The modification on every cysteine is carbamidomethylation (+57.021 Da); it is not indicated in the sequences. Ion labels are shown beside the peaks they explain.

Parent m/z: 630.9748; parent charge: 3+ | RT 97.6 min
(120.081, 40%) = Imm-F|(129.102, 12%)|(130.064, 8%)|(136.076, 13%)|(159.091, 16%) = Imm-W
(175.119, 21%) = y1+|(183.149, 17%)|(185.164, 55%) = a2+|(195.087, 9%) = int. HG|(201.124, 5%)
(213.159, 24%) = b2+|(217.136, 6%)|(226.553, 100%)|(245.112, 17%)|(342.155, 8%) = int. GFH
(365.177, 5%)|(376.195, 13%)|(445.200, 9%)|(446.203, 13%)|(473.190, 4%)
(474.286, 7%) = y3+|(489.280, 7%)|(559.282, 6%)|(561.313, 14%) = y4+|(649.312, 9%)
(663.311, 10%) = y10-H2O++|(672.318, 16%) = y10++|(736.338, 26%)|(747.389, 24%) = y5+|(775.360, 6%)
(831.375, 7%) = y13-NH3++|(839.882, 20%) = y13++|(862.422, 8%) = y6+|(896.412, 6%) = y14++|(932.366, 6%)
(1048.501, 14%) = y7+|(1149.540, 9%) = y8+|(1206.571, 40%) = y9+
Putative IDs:
1) VLMGFHGTWDWSWIR, probability 99%
Modifications: none; Monoisotopic mass: 1889.9035 Da; Intensity explained: 55%; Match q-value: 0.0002; Species: Fervidobacterium pennivorans

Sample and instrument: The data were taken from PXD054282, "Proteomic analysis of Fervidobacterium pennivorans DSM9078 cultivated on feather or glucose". Source species: Fervidobacterium pennivorans DSM 9078. Sample conditions: strain: DSM 9078; genome: CP003260. Peptides were produced with trypsin as the protease. Spectra were acquired on Orbitrap Exploris 480.